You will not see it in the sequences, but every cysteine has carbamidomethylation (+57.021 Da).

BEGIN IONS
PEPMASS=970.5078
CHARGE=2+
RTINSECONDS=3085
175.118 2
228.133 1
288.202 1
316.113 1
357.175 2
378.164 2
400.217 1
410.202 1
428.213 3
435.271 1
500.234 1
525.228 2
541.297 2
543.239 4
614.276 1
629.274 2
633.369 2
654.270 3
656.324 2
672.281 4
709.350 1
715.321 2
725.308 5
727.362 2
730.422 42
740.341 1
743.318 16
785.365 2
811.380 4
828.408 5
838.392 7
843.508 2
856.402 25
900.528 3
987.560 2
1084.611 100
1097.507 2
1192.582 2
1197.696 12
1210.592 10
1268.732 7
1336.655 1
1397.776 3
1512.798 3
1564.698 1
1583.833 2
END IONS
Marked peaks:
y1: 175.12
b3: 228.13
y2: 288.20
int(EAD): 316.11
b4: 357.18
a5: 400.22
b5-H2O: 410.20
b5: 428.21
y3: 435.27
b6-H2O: 525.23
b6: 543.24
y5: 633.37
b7-H2O: 654.27
b7: 672.28
a8: 715.32
b8-H2O: 725.31
y6: 730.42
b8: 743.32
a9: 828.41
b9-H2O: 838.39
y7: 843.51
b9: 856.40
y8: 900.53
y9: 987.56
y10: 1084.61
b12: 1097.51
b13-H2O: 1192.58
y11: 1197.70
b13: 1210.59
y12: 1268.73
y13: 1397.78
y14: 1512.80
y15: 1583.83
Peptide candidates:
* GGLEADEALPSGLPPTFIR (prob. 0.99)
Formula: C87H138N22O28
Calculated mass: 1939.0051 Da
Mass error: -2.1 ppm
Matched intensity: 93%

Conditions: Sample details: run type: standard. The method of fragmentation was HCD. Sample: chemically synthesised peptides.